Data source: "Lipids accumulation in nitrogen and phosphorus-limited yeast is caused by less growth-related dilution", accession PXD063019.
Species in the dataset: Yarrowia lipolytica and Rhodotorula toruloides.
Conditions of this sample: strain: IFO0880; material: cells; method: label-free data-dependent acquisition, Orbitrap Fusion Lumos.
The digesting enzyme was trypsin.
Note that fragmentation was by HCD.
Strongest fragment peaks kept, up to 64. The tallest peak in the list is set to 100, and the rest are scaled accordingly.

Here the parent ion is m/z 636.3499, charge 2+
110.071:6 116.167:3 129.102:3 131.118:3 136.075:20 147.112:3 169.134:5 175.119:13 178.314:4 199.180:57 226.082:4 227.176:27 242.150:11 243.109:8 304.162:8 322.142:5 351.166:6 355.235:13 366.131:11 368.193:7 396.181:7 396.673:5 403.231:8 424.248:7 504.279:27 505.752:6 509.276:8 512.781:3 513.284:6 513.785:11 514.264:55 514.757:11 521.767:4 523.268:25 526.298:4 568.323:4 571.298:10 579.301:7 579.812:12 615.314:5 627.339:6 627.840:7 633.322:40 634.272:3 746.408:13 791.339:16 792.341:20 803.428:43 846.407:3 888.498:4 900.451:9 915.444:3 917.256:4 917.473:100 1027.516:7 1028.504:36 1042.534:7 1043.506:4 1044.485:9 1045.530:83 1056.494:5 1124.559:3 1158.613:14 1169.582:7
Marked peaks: 175.12 = y1 +R, 304.16 = y2 +E, 403.23 = y3 +V, 504.28 = y4 +T, 633.32 = y5 +E, 746.41 = y6 +L, 803.43 = y7 +G, 917.47 = y8 +N, 1045.53 = y9 +Q, 523.27 = y9++, 1158.61 = y10 +L, 579.81 = y10++, 227.18 = b2 +IL, 355.24 = b3 +Q, 526.30 = b5 +NG, 615.31 = y5-H2O, 900.45 = y8-NH3, 1027.52 = y9-H2O, 1028.50 = y9-NH3, 514.26 = y9-H2O++, 514.76 = y9-NH3++, 571.30 = y10-NH3++, 509.28 = b5-NH3, 199.18 = a2, 627.84 = p-NH3++, 242.15 = int LQ, 243.11 = int QN
Peptide matches:
1. ILQNGLETVER | secure
Chemical formula: C54H94N16O19; Theoretical neutral mass: 1270.6881 Da; Matched intensity: 74%; Order not fixed by the main ion series: none